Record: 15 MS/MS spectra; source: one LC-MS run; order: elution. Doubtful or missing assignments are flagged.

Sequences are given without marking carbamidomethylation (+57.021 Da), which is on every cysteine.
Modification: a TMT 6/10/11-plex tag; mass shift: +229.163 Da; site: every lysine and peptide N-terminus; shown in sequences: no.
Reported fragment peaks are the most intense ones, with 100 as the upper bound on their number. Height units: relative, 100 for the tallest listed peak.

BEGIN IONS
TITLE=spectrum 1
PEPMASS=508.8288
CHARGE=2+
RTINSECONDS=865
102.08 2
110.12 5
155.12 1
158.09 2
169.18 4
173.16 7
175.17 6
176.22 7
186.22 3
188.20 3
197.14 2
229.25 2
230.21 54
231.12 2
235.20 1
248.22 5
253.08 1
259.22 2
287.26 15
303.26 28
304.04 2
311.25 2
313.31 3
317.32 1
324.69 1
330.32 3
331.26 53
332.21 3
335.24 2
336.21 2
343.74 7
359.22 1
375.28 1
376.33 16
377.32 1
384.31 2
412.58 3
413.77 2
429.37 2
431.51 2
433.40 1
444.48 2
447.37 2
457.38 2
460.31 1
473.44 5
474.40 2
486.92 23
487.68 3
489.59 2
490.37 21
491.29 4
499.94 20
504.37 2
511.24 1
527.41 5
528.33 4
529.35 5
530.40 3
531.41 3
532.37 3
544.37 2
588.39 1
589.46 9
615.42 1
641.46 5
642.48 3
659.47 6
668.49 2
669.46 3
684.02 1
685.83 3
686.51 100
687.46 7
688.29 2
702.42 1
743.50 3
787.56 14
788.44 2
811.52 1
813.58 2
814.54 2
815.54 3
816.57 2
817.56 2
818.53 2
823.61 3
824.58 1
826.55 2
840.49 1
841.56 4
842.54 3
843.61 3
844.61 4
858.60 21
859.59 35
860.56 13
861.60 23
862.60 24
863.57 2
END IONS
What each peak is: none made
Call: no peptide assigned

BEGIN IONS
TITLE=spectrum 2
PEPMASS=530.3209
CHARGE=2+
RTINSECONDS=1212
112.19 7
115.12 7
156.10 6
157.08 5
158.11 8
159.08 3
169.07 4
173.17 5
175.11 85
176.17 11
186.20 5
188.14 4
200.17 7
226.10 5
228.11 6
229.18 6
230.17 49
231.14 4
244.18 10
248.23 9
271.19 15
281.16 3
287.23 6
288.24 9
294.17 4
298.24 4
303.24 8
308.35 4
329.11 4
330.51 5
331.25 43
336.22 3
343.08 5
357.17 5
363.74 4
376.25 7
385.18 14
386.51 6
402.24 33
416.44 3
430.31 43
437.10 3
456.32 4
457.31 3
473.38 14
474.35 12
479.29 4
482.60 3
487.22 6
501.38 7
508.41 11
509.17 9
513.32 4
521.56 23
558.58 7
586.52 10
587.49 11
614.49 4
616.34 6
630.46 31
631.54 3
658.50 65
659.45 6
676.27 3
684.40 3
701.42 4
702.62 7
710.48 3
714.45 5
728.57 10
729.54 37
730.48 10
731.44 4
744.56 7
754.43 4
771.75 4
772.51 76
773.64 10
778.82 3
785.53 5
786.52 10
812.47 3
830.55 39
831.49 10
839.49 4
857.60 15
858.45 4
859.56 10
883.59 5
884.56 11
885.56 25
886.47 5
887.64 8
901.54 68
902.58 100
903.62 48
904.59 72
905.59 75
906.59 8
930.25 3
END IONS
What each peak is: 175.11 (y1 +R), 288.24 (y2 +I), 402.24 (y3 +N), 630.46 (y5 +VE), 729.54 (y6 +V), 331.25 (b1 +T), 430.31 (b2 +V), 658.50 (b4 +VE), 772.51 (b5 +N), 885.56 (b6 +I), 158.11 (y1-NH3), 271.19 (y2-NH3), 385.18 (y3-NH3), 513.32 (y4-H2O), 754.43 (b5-H2O), 303.24 (a1), 501.38 (a3), 857.60 (a6), 521.56 (p-H2O++), 631.54 (y5 13C), 659.45 (b4 13C), 730.48 (y6 13C), 773.64 (b5 13C), 886.47 (b6 13C)
Call: TVVENIR, probability 0.65

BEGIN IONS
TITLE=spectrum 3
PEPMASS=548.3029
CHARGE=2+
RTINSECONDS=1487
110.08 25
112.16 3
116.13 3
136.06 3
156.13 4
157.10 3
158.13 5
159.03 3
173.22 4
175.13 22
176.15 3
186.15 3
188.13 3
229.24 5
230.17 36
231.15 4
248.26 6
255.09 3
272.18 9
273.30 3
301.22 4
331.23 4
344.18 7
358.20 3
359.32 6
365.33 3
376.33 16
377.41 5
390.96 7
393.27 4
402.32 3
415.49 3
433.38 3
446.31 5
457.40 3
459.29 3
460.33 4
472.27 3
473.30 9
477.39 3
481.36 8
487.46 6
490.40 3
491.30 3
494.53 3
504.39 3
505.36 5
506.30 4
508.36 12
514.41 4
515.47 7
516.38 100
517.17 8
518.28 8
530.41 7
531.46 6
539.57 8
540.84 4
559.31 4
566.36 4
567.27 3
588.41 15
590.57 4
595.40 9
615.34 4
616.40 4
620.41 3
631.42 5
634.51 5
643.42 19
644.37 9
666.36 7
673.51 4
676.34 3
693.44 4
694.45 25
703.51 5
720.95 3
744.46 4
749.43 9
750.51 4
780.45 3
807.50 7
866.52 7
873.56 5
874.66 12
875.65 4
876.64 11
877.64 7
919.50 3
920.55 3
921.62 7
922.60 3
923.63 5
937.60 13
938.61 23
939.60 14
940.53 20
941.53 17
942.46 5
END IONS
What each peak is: 175.13 (y1 +R), 402.32 (y3 +IN), 588.41 (y5 +SV), 703.51 (y6 +D), 393.27 (b1 +Y), 508.36 (b2 +D), 595.40 (b3 +S), 694.45 (b4 +V), 807.50 (b5 +I), 921.62 (b6 +N), 158.13 (y1-NH3), 272.18 (y2-NH3), 490.40 (b2-H2O), 365.33 (a1), 539.57 (p-H2O++), 136.06 (immonium Y), 922.60 (b6 13C)
Call: YDSVINR, probability 0.75

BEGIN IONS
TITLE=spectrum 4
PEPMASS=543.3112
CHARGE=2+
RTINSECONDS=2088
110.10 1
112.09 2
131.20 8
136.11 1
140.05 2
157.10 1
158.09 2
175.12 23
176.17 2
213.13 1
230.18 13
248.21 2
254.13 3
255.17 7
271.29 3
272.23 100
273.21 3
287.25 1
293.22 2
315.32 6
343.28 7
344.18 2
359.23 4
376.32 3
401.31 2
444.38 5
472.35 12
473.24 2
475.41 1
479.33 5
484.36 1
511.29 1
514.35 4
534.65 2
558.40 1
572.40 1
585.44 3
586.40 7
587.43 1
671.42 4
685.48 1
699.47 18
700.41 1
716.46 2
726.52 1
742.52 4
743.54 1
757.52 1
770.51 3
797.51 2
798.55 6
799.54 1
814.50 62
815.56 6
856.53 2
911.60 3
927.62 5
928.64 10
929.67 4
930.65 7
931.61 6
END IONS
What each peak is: 175.12 (y1 +R), 272.23 (y2 +P), 343.28 (b1 +I), 472.35 (b2 +E), 586.40 (b3 +N), 699.47 (b4 +L), 814.50 (b5 +D), 911.60 (b6 +P), 158.09 (y1-NH3), 254.13 (y2-H2O), 255.17 (y2-NH3), 797.51 (b5-NH3), 315.32 (a1), 444.38 (a2), 473.24 (b2 13C), 587.43 (b3 13C), 700.41 (b4 13C), 815.56 (b5 13C)
Call: IENLDPR, probability 0.80

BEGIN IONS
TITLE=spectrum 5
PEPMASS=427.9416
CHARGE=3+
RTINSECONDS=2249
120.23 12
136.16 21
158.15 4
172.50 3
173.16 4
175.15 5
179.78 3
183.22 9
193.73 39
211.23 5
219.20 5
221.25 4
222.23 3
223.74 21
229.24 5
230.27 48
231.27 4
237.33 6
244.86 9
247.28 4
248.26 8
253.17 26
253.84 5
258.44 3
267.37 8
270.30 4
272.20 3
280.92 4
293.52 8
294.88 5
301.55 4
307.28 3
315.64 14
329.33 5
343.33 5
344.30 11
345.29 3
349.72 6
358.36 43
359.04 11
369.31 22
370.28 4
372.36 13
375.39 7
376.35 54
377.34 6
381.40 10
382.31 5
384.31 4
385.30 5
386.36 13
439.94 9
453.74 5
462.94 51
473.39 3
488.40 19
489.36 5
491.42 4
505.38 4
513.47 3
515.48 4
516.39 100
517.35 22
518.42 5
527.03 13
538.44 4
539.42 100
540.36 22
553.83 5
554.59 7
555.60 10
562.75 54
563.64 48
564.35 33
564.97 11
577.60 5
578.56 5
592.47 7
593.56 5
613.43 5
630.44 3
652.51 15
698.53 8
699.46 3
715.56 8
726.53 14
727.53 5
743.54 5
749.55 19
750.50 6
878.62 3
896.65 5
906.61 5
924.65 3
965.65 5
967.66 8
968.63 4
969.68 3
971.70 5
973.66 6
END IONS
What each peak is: 376.35 (y1 +K), 539.42 (y2 +Y), 652.51 (y3 +I), 878.62 (y5 +LL), 439.94 (y5++), 965.65 (y6 +S), 630.44 (b4), 315.64 (b4++), 743.54 (b5 +I), 372.36 (b5++), 906.61 (b6 +Y), 358.36 (y1-H2O), 386.36 (b2-H2O), 136.16 (immonium Y), 377.34 (y1 13C), 540.36 (y2 13C)
Call: SSLLIYK, probability 0.60

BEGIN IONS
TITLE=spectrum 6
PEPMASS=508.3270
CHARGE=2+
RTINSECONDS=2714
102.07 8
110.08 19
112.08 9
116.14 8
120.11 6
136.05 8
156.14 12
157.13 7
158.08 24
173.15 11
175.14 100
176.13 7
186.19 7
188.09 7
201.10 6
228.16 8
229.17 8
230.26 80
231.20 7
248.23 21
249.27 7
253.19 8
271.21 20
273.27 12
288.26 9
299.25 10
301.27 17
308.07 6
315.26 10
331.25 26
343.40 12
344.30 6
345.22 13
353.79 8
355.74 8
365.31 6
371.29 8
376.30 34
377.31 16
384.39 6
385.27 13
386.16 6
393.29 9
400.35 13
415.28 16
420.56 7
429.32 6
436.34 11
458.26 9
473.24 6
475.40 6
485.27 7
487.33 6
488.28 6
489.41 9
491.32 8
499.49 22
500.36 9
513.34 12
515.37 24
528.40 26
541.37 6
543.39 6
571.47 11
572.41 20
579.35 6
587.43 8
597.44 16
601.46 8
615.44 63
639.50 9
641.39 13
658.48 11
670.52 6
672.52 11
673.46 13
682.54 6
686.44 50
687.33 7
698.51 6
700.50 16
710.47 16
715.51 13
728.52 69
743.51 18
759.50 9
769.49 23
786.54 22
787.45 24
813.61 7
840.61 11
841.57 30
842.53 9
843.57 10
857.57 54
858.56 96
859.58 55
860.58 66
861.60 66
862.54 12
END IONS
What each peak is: 175.14 (y1 +R), 288.26 (y2 +L), 601.46 (y5 +LSL), 715.51 (y6 +N), 301.27 (b1 +A), 415.28 (b2 +N), 528.40 (b3 +L), 615.44 (b4 +S), 728.52 (b5 +L), 841.57 (b6 +L), 271.21 (y2-NH3), 384.39 (y3-NH3), 698.51 (y6-NH3), 597.44 (b4-H2O), 710.47 (b5-H2O), 273.27 (a1), 813.61 (a6), 499.49 (p-H2O++), 842.53 (b6 13C)
Call: ANLSLLR, probability 0.80

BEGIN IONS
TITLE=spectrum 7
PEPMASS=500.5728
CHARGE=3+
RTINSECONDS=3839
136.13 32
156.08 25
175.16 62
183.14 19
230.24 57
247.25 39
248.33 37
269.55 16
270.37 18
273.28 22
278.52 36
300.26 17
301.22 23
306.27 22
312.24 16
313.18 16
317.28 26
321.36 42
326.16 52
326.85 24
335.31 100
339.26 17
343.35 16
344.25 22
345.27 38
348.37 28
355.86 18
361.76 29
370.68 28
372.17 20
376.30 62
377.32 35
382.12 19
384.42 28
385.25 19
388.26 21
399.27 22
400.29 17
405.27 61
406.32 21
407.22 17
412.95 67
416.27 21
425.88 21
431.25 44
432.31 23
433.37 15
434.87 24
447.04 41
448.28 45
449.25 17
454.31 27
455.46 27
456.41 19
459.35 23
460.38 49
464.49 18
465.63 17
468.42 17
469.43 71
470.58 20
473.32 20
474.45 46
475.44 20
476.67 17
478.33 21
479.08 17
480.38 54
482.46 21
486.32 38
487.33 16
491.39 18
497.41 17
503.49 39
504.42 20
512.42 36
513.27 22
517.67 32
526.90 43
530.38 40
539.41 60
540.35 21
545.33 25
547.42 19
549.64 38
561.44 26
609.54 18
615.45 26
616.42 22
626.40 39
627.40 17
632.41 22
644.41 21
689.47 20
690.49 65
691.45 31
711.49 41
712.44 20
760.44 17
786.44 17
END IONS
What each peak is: none made
Call: unassigned

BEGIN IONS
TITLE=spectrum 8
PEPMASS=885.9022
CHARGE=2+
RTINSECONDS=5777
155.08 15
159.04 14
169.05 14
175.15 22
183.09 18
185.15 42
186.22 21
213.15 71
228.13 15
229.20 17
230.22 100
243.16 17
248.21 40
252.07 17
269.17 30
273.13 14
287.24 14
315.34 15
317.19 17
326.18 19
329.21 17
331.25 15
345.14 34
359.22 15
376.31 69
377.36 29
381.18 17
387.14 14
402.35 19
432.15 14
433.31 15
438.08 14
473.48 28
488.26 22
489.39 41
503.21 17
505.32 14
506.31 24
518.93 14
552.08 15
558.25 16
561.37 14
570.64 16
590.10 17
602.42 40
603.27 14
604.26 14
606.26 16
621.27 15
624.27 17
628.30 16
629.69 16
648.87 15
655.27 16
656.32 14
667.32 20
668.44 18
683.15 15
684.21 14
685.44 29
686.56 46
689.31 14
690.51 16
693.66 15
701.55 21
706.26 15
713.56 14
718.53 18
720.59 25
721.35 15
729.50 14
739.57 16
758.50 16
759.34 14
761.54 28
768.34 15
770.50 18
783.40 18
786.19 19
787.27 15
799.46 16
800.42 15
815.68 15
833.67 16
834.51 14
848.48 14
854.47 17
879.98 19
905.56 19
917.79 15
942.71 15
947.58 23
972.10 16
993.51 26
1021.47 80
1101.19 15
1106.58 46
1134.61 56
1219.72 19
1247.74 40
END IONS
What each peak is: none made
Call: unidentified

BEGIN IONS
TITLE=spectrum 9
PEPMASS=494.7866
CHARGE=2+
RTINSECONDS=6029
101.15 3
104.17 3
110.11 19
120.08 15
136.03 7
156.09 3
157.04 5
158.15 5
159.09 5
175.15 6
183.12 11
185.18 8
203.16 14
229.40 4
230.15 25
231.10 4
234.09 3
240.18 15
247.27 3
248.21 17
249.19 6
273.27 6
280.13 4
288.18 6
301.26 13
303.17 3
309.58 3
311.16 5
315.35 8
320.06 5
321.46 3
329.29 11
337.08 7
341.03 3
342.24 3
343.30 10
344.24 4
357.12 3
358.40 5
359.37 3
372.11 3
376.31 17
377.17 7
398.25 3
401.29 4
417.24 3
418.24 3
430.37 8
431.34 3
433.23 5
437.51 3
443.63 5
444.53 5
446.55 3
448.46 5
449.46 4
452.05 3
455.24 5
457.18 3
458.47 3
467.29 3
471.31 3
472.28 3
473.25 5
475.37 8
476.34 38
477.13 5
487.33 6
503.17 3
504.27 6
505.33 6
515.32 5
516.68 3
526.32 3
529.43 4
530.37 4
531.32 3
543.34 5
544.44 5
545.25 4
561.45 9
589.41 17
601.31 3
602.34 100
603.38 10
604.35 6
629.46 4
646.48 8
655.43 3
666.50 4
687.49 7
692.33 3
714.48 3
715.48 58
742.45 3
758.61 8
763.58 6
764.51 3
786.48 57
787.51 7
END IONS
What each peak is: none made
Call: unassigned

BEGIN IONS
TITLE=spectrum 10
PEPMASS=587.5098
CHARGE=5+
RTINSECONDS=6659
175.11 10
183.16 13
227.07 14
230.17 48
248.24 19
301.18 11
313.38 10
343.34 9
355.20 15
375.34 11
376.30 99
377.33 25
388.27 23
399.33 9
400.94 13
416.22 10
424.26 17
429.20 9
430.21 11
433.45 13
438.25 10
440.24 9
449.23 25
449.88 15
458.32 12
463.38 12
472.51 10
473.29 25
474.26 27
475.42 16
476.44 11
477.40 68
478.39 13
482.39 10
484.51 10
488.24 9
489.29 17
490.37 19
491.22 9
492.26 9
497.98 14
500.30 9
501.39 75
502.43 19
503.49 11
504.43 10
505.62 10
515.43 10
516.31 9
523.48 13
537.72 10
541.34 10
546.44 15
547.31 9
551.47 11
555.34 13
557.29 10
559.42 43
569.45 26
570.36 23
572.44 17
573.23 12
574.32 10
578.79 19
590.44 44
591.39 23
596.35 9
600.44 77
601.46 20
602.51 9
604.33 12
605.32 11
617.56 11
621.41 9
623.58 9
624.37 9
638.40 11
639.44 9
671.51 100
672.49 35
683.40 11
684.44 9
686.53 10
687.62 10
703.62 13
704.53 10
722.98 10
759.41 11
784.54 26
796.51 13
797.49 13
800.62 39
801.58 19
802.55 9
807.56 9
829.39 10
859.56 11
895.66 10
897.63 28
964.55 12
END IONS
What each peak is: none made
Call: no peptide assigned

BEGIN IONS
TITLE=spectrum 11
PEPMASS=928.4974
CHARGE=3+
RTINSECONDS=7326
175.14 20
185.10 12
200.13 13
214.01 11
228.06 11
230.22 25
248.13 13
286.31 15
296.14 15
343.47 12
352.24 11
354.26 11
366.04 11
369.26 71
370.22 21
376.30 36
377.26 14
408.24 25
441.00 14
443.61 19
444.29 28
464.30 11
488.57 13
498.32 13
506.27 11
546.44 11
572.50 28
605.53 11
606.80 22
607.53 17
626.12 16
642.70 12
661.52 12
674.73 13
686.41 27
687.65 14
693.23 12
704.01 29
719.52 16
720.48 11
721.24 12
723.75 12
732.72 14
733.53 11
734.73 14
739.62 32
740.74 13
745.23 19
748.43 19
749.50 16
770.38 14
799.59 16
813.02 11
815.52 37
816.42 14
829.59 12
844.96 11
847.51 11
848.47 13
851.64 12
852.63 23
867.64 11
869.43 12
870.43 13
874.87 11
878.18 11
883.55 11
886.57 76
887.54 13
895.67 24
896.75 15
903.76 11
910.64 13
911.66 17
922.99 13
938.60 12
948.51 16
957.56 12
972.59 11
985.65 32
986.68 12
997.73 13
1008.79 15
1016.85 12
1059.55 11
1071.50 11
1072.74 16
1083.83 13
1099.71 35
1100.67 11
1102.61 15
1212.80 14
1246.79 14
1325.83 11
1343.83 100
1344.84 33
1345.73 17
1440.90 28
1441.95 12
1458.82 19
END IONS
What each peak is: none made
Call: unidentified

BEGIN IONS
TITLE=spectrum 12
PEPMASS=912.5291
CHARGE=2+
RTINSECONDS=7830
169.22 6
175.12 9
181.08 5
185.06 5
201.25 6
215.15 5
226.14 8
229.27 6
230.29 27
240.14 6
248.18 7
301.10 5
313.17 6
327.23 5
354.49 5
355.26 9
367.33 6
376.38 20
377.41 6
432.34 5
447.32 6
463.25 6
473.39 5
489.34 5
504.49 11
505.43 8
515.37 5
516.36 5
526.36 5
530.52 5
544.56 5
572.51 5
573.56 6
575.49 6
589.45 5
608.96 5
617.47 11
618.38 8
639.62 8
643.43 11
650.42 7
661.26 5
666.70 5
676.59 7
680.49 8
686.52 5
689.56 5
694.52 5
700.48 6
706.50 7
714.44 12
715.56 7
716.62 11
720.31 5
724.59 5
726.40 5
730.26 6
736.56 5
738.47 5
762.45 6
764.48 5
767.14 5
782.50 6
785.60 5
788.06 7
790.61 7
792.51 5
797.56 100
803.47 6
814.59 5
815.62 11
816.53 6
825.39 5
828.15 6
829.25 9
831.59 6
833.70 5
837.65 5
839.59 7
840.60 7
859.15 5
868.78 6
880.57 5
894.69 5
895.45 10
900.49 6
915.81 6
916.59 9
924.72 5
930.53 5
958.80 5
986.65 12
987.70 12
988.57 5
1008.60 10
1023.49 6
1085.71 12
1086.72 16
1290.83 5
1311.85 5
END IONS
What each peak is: none made
Call: unknown

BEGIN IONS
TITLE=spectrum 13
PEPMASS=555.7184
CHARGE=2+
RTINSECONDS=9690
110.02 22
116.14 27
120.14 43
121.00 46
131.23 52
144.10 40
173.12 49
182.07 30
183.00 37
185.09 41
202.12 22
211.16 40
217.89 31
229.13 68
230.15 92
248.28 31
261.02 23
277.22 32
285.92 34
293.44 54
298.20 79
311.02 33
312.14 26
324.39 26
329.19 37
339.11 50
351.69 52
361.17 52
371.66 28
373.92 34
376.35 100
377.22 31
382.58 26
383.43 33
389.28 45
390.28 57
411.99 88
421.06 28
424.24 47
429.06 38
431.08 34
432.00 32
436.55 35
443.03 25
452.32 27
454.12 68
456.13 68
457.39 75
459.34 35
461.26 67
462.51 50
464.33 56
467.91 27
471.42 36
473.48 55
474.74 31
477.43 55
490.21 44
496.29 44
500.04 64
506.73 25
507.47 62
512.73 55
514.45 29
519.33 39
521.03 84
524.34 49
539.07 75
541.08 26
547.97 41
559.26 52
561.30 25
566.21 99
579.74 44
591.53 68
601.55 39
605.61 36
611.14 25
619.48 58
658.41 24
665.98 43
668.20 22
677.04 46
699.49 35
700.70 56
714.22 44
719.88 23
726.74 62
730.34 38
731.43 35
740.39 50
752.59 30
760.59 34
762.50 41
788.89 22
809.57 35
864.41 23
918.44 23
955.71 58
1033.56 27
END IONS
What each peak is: none made
Call: not identified

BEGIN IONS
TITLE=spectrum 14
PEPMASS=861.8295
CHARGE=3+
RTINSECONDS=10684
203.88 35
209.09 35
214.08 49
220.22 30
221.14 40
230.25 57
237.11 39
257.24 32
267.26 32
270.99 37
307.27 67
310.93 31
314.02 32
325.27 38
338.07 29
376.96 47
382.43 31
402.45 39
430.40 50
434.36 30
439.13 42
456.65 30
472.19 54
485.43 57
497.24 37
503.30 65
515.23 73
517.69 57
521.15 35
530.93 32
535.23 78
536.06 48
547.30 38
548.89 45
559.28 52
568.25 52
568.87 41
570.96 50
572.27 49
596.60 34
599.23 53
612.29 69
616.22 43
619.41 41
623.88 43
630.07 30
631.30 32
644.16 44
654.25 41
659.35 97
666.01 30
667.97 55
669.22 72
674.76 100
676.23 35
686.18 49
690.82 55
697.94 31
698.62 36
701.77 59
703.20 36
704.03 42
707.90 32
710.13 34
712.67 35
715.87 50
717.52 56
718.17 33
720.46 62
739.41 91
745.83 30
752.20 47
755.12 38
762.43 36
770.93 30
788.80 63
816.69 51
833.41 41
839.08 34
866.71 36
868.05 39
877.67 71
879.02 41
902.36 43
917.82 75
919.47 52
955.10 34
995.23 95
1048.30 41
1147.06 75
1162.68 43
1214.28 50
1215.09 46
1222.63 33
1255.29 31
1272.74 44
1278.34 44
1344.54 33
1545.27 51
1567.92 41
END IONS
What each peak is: none made
Call: no reliable match

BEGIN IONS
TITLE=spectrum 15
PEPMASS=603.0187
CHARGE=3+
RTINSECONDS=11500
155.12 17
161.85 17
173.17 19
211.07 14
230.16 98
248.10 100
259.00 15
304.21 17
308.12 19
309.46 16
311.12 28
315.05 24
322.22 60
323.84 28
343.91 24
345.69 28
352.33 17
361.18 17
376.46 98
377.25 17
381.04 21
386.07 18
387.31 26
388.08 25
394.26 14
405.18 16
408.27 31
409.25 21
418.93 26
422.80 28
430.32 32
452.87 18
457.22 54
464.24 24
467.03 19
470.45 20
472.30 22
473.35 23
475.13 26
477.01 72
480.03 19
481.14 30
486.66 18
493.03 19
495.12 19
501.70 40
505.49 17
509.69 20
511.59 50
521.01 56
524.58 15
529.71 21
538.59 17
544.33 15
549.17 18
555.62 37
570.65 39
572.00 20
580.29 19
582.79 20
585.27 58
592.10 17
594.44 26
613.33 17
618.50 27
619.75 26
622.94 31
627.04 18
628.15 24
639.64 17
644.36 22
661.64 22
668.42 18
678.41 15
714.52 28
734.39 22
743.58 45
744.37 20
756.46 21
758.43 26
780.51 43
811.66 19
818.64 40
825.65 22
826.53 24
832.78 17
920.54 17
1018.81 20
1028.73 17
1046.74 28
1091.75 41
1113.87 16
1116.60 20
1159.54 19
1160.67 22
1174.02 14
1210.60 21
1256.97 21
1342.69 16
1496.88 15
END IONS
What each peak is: none made
Call: unknown

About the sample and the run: Sample from Homo sapiens. The digesting enzyme was trypsin. The instrument was Orbitrap Fusion, and the fragmentation method was HCD. The fragment scans are low resolution (about ±0.5 m/z).